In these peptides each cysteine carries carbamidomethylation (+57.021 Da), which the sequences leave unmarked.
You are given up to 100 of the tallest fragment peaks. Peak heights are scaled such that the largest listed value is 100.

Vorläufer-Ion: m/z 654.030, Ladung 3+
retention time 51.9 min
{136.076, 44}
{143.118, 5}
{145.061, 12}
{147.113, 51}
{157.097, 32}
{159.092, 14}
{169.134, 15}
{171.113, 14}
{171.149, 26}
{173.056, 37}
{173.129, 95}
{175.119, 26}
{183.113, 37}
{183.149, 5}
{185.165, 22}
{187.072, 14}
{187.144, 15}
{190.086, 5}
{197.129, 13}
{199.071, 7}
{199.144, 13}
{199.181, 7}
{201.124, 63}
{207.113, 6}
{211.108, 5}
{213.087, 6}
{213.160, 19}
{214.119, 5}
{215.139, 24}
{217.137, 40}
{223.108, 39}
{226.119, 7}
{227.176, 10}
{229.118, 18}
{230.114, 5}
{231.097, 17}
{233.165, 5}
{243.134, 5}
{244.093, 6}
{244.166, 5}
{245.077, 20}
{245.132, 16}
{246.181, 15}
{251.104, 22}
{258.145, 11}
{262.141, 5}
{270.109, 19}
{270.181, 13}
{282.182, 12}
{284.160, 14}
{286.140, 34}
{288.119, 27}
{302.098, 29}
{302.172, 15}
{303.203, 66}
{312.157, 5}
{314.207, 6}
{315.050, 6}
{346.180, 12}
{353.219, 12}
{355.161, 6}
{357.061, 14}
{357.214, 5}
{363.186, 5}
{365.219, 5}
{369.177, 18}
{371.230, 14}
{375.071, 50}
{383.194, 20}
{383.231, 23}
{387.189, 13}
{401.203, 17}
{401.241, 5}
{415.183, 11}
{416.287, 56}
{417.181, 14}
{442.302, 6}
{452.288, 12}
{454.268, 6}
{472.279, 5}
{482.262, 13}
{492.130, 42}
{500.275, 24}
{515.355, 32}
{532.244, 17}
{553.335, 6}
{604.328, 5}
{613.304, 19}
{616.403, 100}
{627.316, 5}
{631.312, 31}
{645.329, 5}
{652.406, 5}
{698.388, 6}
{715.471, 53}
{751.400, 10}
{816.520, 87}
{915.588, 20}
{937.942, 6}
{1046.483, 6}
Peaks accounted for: 616.403 -> y6+; 816.520 -> y8+; 303.203 -> y3+; 416.287 -> y4+; 715.471 -> y7+; 147.113 -> y1+; 286.140 -> b3+; 515.355 -> y5+; 157.097 -> b2+; 631.312 -> b6+; 302.098 -> internal GDE; 288.119 -> internal GET; 500.275 -> b5+; 915.588 -> y9+; 613.304 -> b6-H2O+; 270.109 -> internal GET-H2O; 369.177 -> b4-H2O+; 401.203 -> internal GETL; 246.181 -> y2+; 302.172 -> internal TVT; 284.160 -> internal TVT-H2O; 371.230 -> internal TVLG; 417.181 -> internal MIGD; 270.181 -> internal VLG; 387.189 -> b4+; 482.262 -> b5-H2O+; 346.180 -> internal TLM; 415.183 -> internal IGDE; 258.145 -> a3+; 314.207 -> internal TVL; 472.279 -> a5+; 401.241 -> internal VTVT
Top candidate: VGETLMIGDEVTVTVLGVK
Conf.: near certain, 99%
Modified residues: none
Calculated monoisotopic mass: 1959.0598 Da
Bonds covered: 14 of 18
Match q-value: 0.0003
From protein: Translational regulator CsrA (csrA, A0A191W1G4)
Organism: Vibrio anguillarum
Neutral mass: 1959.068 Da

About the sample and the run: The material is from Vibrio anguillarum. Proteolysis: trypsin. Run on Q Exactive, fragmented with HCD.